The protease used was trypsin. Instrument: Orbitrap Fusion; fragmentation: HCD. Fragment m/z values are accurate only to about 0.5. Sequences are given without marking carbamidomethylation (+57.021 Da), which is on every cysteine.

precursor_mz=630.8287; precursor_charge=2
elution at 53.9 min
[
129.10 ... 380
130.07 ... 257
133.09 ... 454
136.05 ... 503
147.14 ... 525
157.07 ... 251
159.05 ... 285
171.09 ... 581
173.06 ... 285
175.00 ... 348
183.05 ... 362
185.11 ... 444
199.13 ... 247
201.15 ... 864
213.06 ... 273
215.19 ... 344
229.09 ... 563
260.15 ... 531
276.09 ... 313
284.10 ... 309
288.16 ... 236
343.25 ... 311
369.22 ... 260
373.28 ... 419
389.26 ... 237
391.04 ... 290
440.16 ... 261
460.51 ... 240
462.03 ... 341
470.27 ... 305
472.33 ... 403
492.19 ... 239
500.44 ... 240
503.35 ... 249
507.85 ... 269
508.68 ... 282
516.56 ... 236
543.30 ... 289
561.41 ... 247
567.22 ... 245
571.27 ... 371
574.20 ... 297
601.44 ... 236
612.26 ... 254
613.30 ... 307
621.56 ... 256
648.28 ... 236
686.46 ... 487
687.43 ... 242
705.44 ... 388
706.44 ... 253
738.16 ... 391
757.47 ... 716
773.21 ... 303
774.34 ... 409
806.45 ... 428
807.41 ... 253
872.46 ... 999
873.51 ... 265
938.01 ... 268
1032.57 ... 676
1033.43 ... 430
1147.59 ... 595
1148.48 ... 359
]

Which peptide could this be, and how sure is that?
1. IDCDADVVILK	99%

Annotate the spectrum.
147.14 y1; 260.15 y2; 373.28 y3; 472.33 y4; 571.27 y5; 686.46 y6; 757.47 y7; 872.46 y8; 1032.57 y9; 1147.59 y10; 574.20 y10(2+); 229.09 b2; 389.26 b3; 129.10 y1-H2O; 507.85 y9-H2O(2+); 201.15 a2; 687.43 y6 isotope; 873.51 y8 isotope; 1033.43 y9 isotope; 1148.48 y10 isotope

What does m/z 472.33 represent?
mz=472.33; ion=y4; description=the last 4 residues (VILK), charge 1+

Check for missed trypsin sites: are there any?
There are none.